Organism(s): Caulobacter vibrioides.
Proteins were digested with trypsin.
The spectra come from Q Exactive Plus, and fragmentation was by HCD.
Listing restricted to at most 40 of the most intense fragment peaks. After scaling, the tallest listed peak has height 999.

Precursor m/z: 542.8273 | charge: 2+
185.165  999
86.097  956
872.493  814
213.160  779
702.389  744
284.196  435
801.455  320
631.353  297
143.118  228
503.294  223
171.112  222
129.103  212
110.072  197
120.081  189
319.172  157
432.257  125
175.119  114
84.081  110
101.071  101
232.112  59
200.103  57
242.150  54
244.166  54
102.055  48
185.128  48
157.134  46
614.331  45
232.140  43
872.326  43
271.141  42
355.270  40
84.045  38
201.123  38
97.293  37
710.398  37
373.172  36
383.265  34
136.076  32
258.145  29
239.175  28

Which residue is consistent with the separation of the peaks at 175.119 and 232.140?
That is a gap of 57.021, so it matches glycine (G) (residue mass 57.021).

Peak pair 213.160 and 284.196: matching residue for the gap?
Gap 71.036: alanine (A), residue mass 71.037.

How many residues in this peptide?
Residue count: 11.

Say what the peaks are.
175.12: y_1, 232.14: y_2, 319.17: y_3, 432.26: y_4, 503.29: y_5, 631.35: y_6, 702.39: y_7, 801.46: y_8, 872.49: y_9, 213.16: b_2, 284.20: b_3, 383.27: b_4, 614.33: y_6-NH3, 185.17: a_2, 355.27: a_4, 143.12: int VA-CO, 157.13: int AI-CO, 171.11: int VA, 185.13: int AI, 200.10: int AQ, 201.12: int IS, 242.15: int AVA, 258.15: int ISG, 271.14: int AQA, 84.05: imm. Q-NH3, 86.10: imm. L/I, 101.07: imm. Q

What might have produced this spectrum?
LVAVAQAISGR, probability 99%

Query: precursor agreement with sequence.
Calculated m/z: 542.8273; error: 0.0 ppm.